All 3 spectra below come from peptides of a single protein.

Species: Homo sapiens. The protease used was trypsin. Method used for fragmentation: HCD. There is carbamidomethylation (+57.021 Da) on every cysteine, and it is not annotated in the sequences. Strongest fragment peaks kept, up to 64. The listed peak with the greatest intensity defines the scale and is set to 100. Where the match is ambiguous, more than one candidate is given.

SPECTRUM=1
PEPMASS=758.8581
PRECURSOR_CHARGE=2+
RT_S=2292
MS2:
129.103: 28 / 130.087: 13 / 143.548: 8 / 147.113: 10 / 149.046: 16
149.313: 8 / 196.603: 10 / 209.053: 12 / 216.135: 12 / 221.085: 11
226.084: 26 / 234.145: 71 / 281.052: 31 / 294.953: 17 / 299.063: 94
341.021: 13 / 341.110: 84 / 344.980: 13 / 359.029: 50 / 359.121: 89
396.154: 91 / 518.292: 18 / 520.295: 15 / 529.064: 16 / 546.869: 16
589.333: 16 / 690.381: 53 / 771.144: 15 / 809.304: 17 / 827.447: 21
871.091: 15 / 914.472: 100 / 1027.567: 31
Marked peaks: 129.103 (y1-H2O), 130.087 (y1-NH3), 147.113 (y1), 216.135 (y2-H2O), 226.084 (b2-H2O), 234.145 (y2), 341.110 (b3-H2O), 359.121 (b3), 518.292 (y5), 589.333 (y6), 690.381 (y7), 827.447 (y8), 914.472 (y9), 1027.567 (y10)
Interpretation: ENDMLSHTANGLSK - 99%

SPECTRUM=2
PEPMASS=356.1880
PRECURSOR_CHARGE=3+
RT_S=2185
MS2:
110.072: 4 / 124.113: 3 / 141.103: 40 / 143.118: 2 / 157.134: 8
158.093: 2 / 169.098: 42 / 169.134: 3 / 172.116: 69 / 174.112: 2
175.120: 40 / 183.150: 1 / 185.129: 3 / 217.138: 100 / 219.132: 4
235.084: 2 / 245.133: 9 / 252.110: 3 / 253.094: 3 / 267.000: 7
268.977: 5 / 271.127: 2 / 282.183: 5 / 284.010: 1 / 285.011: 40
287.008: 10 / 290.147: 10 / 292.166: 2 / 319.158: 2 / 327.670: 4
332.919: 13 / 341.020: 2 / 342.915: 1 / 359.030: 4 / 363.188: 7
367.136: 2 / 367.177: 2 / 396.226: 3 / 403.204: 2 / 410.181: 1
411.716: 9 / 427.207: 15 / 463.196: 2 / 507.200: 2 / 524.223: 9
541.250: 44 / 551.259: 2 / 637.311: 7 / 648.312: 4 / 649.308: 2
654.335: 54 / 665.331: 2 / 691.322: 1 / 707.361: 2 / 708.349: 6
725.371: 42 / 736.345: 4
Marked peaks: 110.072 (imm. H), 141.103 (internal-PA-CO), 157.134 (internal-AL-CO), 158.093 (y1-NH3), 169.098 (internal-PA), 175.120 (y1), 185.129 (internal-AL), 217.138 (a2), 245.133 (b2), 252.110 (internal-NH), 253.094 (internal-HD), 271.127 (y4²⁺), 282.183 (internal-LPA), 290.147 (y2), 319.158 (y5-NH3²⁺), 327.670 (y5²⁺), 363.188 (y6²⁺), 367.136 (internal-NHD), 396.226 (internal-PALN), 403.204 (y7-NH3²⁺), 410.181 (y3-NH3), 411.716 (y7²⁺), 427.207 (y3), 524.223 (y4-NH3), 541.250 (y4), 637.311 (y5-NH3), 648.312 (internal-PALNHD), 654.335 (y5), 707.361 (y6-H2O), 708.349 (y6-NH3), 725.371 (y6)
Interpretation: MLPALNHDR - 99%

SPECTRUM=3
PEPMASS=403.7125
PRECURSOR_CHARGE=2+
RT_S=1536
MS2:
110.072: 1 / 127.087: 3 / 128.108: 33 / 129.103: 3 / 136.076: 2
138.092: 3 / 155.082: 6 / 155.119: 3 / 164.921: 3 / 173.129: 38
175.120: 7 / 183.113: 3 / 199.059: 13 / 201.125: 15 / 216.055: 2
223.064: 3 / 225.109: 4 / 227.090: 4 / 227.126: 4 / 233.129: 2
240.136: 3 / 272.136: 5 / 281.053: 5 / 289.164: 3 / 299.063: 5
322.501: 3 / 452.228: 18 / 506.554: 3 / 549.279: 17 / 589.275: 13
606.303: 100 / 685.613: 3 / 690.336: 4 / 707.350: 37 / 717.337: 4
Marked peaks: 127.087 (internal-GP-CO), 136.076 (imm. Y), 155.082 (internal-GP), 173.129 (a2), 175.120 (y1), 183.113 (b2-H2O), 201.125 (b2), 240.136 (b3-H2O), 272.136 (y2-NH3), 289.164 (y2), 452.228 (y3), 549.279 (y4), 589.275 (y5-NH3), 606.303 (y5), 707.350 (y6)
Interpretation: VTGPYNR - 99%

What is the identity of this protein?
Methylcytosine dioxygenase TET2 (TET2, Q6N021).